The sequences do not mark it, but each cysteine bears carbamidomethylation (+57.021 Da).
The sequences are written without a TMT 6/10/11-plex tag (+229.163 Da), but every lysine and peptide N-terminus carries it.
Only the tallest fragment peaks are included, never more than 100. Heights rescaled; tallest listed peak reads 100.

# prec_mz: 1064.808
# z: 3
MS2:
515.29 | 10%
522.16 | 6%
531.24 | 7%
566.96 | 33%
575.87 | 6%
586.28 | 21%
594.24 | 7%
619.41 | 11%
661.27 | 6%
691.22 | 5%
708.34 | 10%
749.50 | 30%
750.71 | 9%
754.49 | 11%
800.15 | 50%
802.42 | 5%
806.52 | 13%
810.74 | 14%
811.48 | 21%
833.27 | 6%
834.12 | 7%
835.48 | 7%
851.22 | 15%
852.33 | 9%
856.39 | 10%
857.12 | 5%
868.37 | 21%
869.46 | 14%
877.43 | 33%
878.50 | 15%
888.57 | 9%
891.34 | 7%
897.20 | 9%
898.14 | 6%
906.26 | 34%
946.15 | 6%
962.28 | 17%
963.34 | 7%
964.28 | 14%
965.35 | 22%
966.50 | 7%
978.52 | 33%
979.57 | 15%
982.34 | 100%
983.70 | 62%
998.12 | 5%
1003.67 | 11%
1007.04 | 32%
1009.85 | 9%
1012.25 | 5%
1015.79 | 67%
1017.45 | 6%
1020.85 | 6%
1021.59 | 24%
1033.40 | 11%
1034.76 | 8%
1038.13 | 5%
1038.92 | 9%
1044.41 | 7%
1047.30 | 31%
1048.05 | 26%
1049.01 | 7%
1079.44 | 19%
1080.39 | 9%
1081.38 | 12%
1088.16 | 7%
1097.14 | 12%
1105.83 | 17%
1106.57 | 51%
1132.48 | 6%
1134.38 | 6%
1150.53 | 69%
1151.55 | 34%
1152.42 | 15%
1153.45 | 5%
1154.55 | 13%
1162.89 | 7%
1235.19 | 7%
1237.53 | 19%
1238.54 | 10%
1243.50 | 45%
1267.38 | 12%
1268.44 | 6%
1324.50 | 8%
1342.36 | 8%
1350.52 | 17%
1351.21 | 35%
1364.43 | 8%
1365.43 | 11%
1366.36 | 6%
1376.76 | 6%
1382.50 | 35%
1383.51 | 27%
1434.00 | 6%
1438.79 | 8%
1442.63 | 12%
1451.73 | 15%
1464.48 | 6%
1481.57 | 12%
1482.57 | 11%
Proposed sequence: SPTAYGATTASSNCIVDDAVNCNTSNCL
Estimated probability: 0.99
Chemical formula: C125[13C]4H207N36[15N]O51S3; Calculated mass: 3191.4008 Da; Backbone bonds with an ion: 22 of 27; Protein: Vacuolar zinc transporter ZRC1 (ZRC1, P20107); Location: 415-442; Organism: Saccharomyces cerevisiae; Neutral mass: 3191.402 Da; Residues the ladder does not order: S1-T3, S25-L28
Annotated peaks: y8 = 982.34, b10 = 1150.53, b14^2 = 800.15, b22^2 = 1243.50, y12 = 1382.50, b16^2 = 906.26, b10 M+1 = 1151.55, b7 = 877.43, b8 = 978.52, b5 = 749.50, y12 M+1 = 1383.51, y8-NH3 = 965.35, y7 = 868.37, b4 = 586.28, b9 = 1079.44, b11 = 1237.53, b24^2 = 1350.52, y10 = 1152.42, b8 M+1 = 979.57, b7 M+1 = 878.50, y7 M+1 = 869.46, y8-H2O = 964.28, b6 = 806.52, b20-H2O^2 = 1097.14, y9 = 1081.38, y11 = 1267.38, y13 = 1481.57, y12-NH3 = 1365.43, y13 M+1 = 1482.57, b11 M+1 = 1238.54, y6 = 708.34, b3 = 515.29, b15^2 = 856.39, b9 M+1 = 1080.39, b12 = 1324.50, b13 = 1438.79, y5 = 594.24, y8-NH3 M+1 = 966.50, b10-H2O = 1132.48, b18^2 = 1020.85, y12-NH3 M+1 = 1366.36, y10-H2O = 1134.38, y11 M+1 = 1268.44, y10 M+1 = 1153.45, y6-NH3 = 691.22

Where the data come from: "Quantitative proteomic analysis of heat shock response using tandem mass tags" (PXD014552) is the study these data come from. Sampled organism(s): Saccharomyces cerevisiae. Fragment tolerance: 0.5 m/z.